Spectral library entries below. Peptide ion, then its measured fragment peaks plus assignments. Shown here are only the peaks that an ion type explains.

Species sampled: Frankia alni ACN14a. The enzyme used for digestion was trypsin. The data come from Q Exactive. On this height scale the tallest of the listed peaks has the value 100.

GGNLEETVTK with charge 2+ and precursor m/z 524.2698
mz=74.061 int=2 [T immonium]
mz=84.045 int=2 [E-H2O immonium]
mz=84.081 int=9 [K-NH3 immonium]
mz=86.097 int=25 [L/I immonium]
mz=87.056 int=89 [a2]
mz=102.056 int=6 [E immonium]
mz=115.051 int=44 [b2]
mz=129.103 int=22 [y1-H2O]
mz=130.086 int=12 [y1-NH3]
mz=147.113 int=28 [y1]
mz=172.072 int=16 [internal GN]
mz=173.128 int=3 [internal TV-CO]
mz=183.113 int=9 [internal TV-H2O]
mz=200.140 int=30 [internal NL-CO]
mz=201.098 int=5 [a3]
mz=201.123 int=10 [internal TV]
mz=213.086 int=2 [internal ET-H2O]
mz=228.133 int=11 [internal NL]
mz=229.093 int=95 [b3]
mz=230.149 int=12 [y2-H2O]
mz=231.097 int=2 [internal ET]
mz=243.134 int=6 [internal LE]
mz=248.161 int=62 [y2]
mz=259.093 int=2 [internal EE]
mz=285.155 int=1 [internal GNL]
mz=302.171 int=2 [internal TVT]
mz=314.182 int=27 [a4]
mz=324.163 int=2 [b4-H2O]
mz=342.130 int=9 [internal EET-H2O]
mz=342.178 int=8 [b4]
mz=347.229 int=19 [y3]
mz=357.177 int=2 [internal NLE]
mz=360.142 int=10 [internal EET]
mz=401.218 int=2 [y7-H2O(2+)]
mz=448.277 int=27 [y4]
mz=454.195 int=6 [b5-NH3]
mz=459.210 int=2 [internal EETV]
mz=515.269 int=2 [precursor-H2O(2+)]
mz=515.760 int=7 [precursor-NH3(2+)]
mz=559.309 int=17 [y5-H2O]
mz=577.320 int=73 [y5]
mz=688.353 int=22 [y6-H2O]
mz=706.362 int=100 [y6]
mz=819.447 int=35 [y7]
mz=916.461 int=6 [y8-NH3]
Estimated confidence: confident, 99%

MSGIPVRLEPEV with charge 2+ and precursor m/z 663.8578
mz=104.055 int=13 [M immonium]
mz=112.089 int=3 [R-NH3 immonium]
mz=118.088 int=3 [y1]
mz=191.085 int=7 [a2]
mz=201.069 int=6 [b2-H2O]
mz=219.080 int=17 [b2]
mz=229.118 int=5 [y2-H2O]
mz=258.091 int=25 [b3-H2O]
mz=258.148 int=3 [internal SGI]
mz=276.101 int=37 [b3]
mz=326.173 int=3 [y3-H2O]
mz=344.182 int=17 [y3]
mz=353.231 int=2 [internal PVR]
mz=361.190 int=32 [a4]
mz=389.189 int=3 [b4]
mz=469.770 int=2 [y8(2+)]
mz=595.356 int=10 [internal PVRLE]
mz=742.416 int=2 [y6]
mz=920.526 int=4 [y8-H2O]
mz=938.530 int=100 [y8]
mz=955.536 int=5 [a9]
mz=983.534 int=17 [b9]
mz=1108.638 int=7 [y10]
mz=1195.676 int=5 [y11]
Estimated confidence: confident, 99%

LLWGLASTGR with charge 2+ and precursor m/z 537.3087
mz=86.097 int=100 [L/I immonium]
mz=112.087 int=3 [R-NH3 immonium]
mz=143.118 int=1 [internal GL-CO]
mz=157.133 int=3 [internal LA-CO]
mz=158.092 int=3 [y1-NH3]
mz=159.092 int=85 [W immonium]
mz=171.112 int=2 [internal GL]
mz=175.119 int=14 [y1]
mz=185.129 int=1 [internal LA]
mz=199.181 int=78 [a2]
mz=215.114 int=3 [y2-NH3]
mz=227.176 int=23 [b2]
mz=232.141 int=6 [y2]
mz=242.149 int=2 [internal GLA]
mz=244.108 int=20 [internal WG]
mz=272.175 int=3 [internal LW-CO]
mz=300.170 int=4 [internal LW]
mz=316.161 int=2 [y3-NH3]
mz=333.189 int=8 [y3]
mz=357.192 int=11 [internal LWG]
mz=403.191 int=1 [y4-NH3]
mz=415.711 int=24 [y8-NH3(2+)]
mz=420.220 int=20 [y4]
mz=424.223 int=5 [y8(2+)]
mz=428.229 int=2 [internal WGLA]
mz=442.281 int=1 [a4]
mz=470.278 int=8 [b4]
mz=491.258 int=46 [y5]
mz=604.341 int=22 [y6]
mz=643.358 int=1 [y7-H2O]
mz=661.363 int=85 [y7]
mz=829.429 int=1 [y8-H2O]
mz=830.422 int=2 [y8-NH3]
mz=847.443 int=81 [y8]
mz=960.529 int=5 [y9]
Estimated confidence: confident, 99%

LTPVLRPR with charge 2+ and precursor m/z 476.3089
mz=70.066 int=17 [P immonium]
mz=72.082 int=11 [V immonium]
mz=74.061 int=3 [T immonium]
mz=86.097 int=27 [L/I immonium]
mz=112.087 int=3 [R-NH3 immonium]
mz=157.108 int=1 [y1-H2O]
mz=158.092 int=2 [y1-NH3]
mz=175.119 int=13 [y1]
mz=187.144 int=22 [a2]
mz=197.129 int=4 [b2-H2O]
mz=215.139 int=11 [b2]
mz=272.171 int=4 [y2]
mz=360.730 int=14 [y6-NH3(2+)]
mz=369.243 int=100 [y6(2+)]
mz=419.767 int=15 [y7(2+)]
mz=466.315 int=1 [internal PVLR]
mz=467.304 int=8 [precursor-H2O(2+)]
mz=541.362 int=3 [y4]
mz=623.394 int=2 [y5-NH3]
mz=640.425 int=2 [y5]
mz=720.451 int=5 [y6-NH3]
mz=737.480 int=20 [y6]
Estimated confidence: confident, 99%

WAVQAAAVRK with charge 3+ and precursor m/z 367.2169
mz=84.045 int=34 [Q-NH3 immonium]
mz=84.081 int=17 [K-NH3 immonium]
mz=101.071 int=37 [Q immonium]
mz=112.087 int=8 [R-NH3 immonium]
mz=129.103 int=19 [y1-H2O]
mz=130.087 int=8 [y1-NH3]
mz=147.113 int=11 [y1]
mz=159.092 int=100 [W immonium]
mz=230.130 int=14 [a2]
mz=237.163 int=15 [y4(2+)]
mz=258.123 int=21 [b2]
mz=272.681 int=13 [y5(2+)]
mz=286.186 int=3 [y2-NH3]
mz=299.172 int=22 [internal AVQ]
mz=303.213 int=8 [y2]
mz=308.200 int=9 [y6(2+)]
mz=357.189 int=18 [b3]
mz=361.541 int=9 [precursor-NH3(3+)]
mz=361.874 int=10 [precursor-NH3(3+)+i]
mz=363.718 int=48 [y7-NH3(2+)]
mz=370.210 int=4 [internal AVQA]
mz=372.228 int=13 [y7(2+)]
mz=402.284 int=31 [y3]
mz=421.765 int=8 [y8(2+)]
mz=457.282 int=10 [y9(2+)]
mz=468.222 int=25 [b4-NH3]
mz=473.320 int=92 [y4]
mz=485.250 int=9 [b4]
mz=539.262 int=19 [b5-NH3]
mz=544.356 int=63 [y5]
mz=556.284 int=4 [b5]
mz=615.394 int=62 [y6]
mz=726.426 int=16 [y7-NH3]
mz=743.454 int=27 [y7]
mz=797.423 int=4 [b8]
Estimated confidence: confident, 99%

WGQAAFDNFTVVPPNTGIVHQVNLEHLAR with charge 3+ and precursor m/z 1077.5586
mz=244.108 int=2 [b2]
mz=246.156 int=1 [y2]
mz=257.124 int=3 [internal GQA]
mz=309.156 int=2 [internal PPN]
mz=328.161 int=2 [internal GQAA]
mz=355.139 int=3 [b3-NH3]
mz=359.240 int=1 [y3]
mz=372.166 int=8 [b3]
mz=377.145 int=2 [internal FDN]
mz=410.203 int=2 [internal PPNT]
mz=415.209 int=1 [a4]
mz=426.175 int=2 [b4-NH3]
mz=443.206 int=3 [b4]
mz=467.225 int=2 [internal PPNTG]
mz=478.195 int=1 [internal DNFT]
mz=486.245 int=2 [a5]
mz=496.298 int=5 [y4]
mz=497.212 int=2 [b5-NH3]
mz=514.240 int=3 [b5]
mz=580.309 int=4 [internal PPNTGI]
mz=608.830 int=3 [y10(2+)]
mz=625.349 int=2 [y5]
mz=644.283 int=2 [b6-NH3]
mz=658.364 int=1 [y11(2+)]
mz=661.303 int=3 [b6]
mz=738.429 int=1 [y6]
mz=759.312 int=2 [b7-NH3]
mz=776.333 int=2 [b7]
mz=850.962 int=4 [y15(2+)]
mz=852.470 int=5 [y7]
mz=873.352 int=3 [b8-NH3]
mz=890.979 int=1 [y16-NH3(2+)]
mz=899.490 int=8 [y16(2+)]
mz=939.015 int=5 [y17-H2O(2+)]
mz=939.508 int=10 [y17-NH3(2+)]
mz=948.016 int=100 [y17(2+)]
mz=951.535 int=6 [y8]
mz=989.041 int=2 [y18-NH3(2+)]
mz=997.550 int=12 [y18(2+)]
mz=1020.420 int=2 [b9-NH3]
mz=1037.443 int=2 [b9]
mz=1047.077 int=2 [y19(2+)]
mz=1079.596 int=7 [y9]
mz=1097.609 int=5 [y20(2+)]
mz=1120.474 int=2 [b10-H2O]
mz=1121.470 int=2 [b10-NH3]
mz=1216.654 int=12 [y10]
mz=1219.561 int=2 [b11-H2O]
mz=1220.542 int=2 [b11-NH3]
mz=1228.166 int=2 [y22(2+)]
mz=1237.579 int=1 [b11]
mz=1285.684 int=2 [y23(2+)]
mz=1315.726 int=7 [y11]
mz=1318.634 int=1 [b12-H2O]
mz=1319.625 int=2 [b12-NH3]
mz=1336.636 int=2 [b12]
mz=1359.225 int=2 [y24(2+)]
mz=1428.792 int=1 [y12]
mz=1485.834 int=4 [y13]
mz=1586.888 int=2 [y14]
mz=1700.917 int=2 [y15]
mz=1797.982 int=5 [y16]
mz=1878.013 int=2 [y17-NH3]
mz=1895.038 int=28 [y17]
mz=1994.092 int=3 [y18]
Estimated confidence: confident, 99%